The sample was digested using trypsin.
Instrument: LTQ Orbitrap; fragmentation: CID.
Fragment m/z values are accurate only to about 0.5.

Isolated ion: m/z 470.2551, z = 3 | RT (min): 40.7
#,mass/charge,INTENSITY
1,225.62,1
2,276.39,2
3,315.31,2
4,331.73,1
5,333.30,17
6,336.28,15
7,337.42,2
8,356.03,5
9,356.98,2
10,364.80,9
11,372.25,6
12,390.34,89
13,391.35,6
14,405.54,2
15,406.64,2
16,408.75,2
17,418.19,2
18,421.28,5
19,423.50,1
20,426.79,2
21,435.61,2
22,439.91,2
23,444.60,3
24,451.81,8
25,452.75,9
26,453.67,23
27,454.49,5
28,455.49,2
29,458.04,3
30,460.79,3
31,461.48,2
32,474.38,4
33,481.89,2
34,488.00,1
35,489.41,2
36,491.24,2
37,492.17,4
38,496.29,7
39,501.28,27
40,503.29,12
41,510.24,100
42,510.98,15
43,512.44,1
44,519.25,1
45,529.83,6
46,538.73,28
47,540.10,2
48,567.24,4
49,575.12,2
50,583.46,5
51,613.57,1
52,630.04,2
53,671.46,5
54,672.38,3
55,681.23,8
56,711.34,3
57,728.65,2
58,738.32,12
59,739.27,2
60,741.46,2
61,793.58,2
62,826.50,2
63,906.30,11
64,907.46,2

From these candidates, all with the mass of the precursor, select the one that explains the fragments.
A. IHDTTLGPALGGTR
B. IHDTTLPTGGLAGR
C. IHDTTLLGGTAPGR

It's A: IHDTTLGPALGGTR. Matches among the b and y ions: 17 for A, 6 for B and 6 for C.

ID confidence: 99%
What each peak is:
y3 333.30
y7^2 336.28
y8^2 364.80
y4-H2O 372.25
y4 390.34
y4 M+1 391.35
b8^2 418.19
y9^2 421.28
b9^2 453.67
b10-H2O^2 501.28
y5 503.29
b10^2 510.24
b11^2 538.73
y7 671.46
y7 M+1 672.38
b6 681.23
b7 738.32
b7 M+1 739.27
b9 906.30
b9 M+1 907.46